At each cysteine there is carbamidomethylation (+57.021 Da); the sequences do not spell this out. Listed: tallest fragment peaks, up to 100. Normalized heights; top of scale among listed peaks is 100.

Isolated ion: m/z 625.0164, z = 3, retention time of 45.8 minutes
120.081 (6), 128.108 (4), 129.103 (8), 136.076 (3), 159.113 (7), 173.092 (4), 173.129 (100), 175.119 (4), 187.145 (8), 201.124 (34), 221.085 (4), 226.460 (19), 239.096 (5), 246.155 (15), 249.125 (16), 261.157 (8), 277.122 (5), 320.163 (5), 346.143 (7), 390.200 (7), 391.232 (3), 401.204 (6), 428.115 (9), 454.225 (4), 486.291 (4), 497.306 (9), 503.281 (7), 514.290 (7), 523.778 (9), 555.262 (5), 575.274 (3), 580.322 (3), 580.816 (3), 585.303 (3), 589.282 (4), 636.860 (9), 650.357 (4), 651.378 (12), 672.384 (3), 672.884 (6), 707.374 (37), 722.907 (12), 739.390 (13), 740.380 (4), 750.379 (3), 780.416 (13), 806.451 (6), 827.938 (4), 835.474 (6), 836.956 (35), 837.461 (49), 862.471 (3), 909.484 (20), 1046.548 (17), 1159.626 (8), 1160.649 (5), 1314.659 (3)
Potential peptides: {"TVLDTALLHAVIAGHDAR": "confident"}
Elemental formula: C82H137N25O25; Precursor mass error: +3.0 ppm
Fragment assignments:
* 173.092 = internal TA
* 173.129 = a2
* 175.119 = y1
* 201.124 = b2
* 246.155 = y2
* 401.204 = internal LDTA
* 523.778 = y10^2
* 555.262 = y5
* 580.322 = y11^2
* 636.860 = y12^2
* 672.384 = y13^2
* 722.907 = y14^2
* 739.390 = y7
* 780.416 = y15^2
* 836.956 = y16^2
* 837.461 = y16^2 M+1
* 909.484 = y9
* 1046.548 = y10
* 1159.626 = y11

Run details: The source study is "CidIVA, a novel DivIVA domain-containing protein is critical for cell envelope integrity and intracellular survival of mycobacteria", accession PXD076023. The sample: organism: Mycobacterium smegmatis; material: cell lysate immunoprecipitate; treatment: anti-FLAG pull-down; time: 12 h growth. Protease used: trypsin. Fragmentation: HCD; instrument: orbitrap.